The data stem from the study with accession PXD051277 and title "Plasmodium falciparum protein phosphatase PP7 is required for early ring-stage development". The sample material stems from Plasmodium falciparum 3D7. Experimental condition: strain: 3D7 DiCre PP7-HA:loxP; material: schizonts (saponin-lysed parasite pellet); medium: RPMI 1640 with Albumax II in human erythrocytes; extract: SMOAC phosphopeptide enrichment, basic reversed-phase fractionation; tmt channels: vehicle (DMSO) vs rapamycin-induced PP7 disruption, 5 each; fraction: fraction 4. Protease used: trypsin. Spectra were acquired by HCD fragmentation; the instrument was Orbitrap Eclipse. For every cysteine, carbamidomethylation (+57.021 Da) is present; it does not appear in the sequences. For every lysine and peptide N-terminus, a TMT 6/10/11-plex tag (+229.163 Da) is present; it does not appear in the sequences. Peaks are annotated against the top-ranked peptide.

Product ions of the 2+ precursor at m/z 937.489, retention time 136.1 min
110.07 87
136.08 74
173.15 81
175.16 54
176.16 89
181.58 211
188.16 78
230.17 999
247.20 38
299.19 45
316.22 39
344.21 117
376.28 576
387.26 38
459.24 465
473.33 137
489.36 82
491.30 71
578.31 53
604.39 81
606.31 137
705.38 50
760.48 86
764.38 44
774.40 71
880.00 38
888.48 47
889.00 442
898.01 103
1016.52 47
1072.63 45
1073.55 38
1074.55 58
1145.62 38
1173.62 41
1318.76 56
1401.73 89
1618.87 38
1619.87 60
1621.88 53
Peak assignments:
* 230.17 = whole tag
* 316.22 = a1
* 344.21 = b1
* 376.28 = y1
* 459.24 = b2
* 491.30 = y2
* 578.31 = a3
* 604.39 = y3
* 606.31 = b3
* 705.38 = b4
* 760.48 = y5
* 774.40 = b5-H3PO4
* 1016.52 = b7-H3PO4
* 1073.55 = b8-H3PO4
Rank 1: NDFVS[Phospho]LEGVLDK
How sure: 99%
PTMs: phosphorylation on S5
Formula: C75[13C]8H135N16[15N]2O28P
Theoretical neutral mass: 1872.9640 Da
Intensity explained: 57%
Bond coverage: 8 of 11
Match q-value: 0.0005
From protein: Uncharacterized protein (PF3D7_0108300, Q8I259)
Organism: Plasmodium falciparum
Precursor neutral mass: 1872.963 Da
Residues the ladder does not order: S5-E7, G8-V9